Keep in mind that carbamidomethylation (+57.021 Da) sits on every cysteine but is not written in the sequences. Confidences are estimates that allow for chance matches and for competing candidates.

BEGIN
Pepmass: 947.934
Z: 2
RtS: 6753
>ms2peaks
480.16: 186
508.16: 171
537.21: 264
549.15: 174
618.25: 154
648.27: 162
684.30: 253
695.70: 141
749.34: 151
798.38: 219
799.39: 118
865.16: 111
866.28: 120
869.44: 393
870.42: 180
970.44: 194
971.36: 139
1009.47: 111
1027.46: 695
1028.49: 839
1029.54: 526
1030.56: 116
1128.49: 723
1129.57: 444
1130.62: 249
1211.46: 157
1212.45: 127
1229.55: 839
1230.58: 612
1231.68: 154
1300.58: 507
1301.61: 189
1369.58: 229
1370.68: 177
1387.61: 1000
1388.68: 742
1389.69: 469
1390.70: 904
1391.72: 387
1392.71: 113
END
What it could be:
* MGYGVSATTGTANFFNEK | 0.99
Modifications: none
Elemental formula: C83H123N21O28S
Protein: Carbamoyl-phosphate synthase (carB, Q6MPJ5)
Organism: Bdellovibrio bacteriovorus
Precursor neutral mass: 1893.853 Da
Stretches of unproven order: M1-V5, F15-K18
Assignments: 480.16 is a5; 508.16 is b5; 537.21 is y4; 648.27 is b7-H2O; 684.30 is y5; 749.34 is b8-H2O; 798.38 is y6; 799.39 is y6 13C; 869.44 is y7; 870.42 is y7 13C; 970.44 is y8; 971.36 is y8 13C; 1009.47 is y9-H2O; 1027.46 is y9; 1128.49 is y10; 1129.57 is y10 13C; 1211.46 is b13; 1212.45 is b13 13C; 1229.55 is y11; 1230.58 is y11 13C; 1300.58 is y12; 1301.61 is y12 13C; 1369.58 is y13-H2O; 1370.68 is y13-H2O 13C; 1387.61 is y13; 1388.68 is y13 13C

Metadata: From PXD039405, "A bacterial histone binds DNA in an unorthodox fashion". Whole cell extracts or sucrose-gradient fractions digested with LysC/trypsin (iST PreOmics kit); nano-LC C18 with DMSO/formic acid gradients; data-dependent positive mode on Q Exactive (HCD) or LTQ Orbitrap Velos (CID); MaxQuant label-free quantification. The sample: organism: Bdellovibrio bacteriovorus; material: cells; extract: sucrose gradient top fraction (soluble cytosolic proteins); method: LTQ Orbitrap Velos, CID, 120 min stepped gradient. The peptides result from digestion with trypsin. How were the ions fragmented? By CID. Low-resolution MS/MS; allow 0.5 m/z on fragment masses.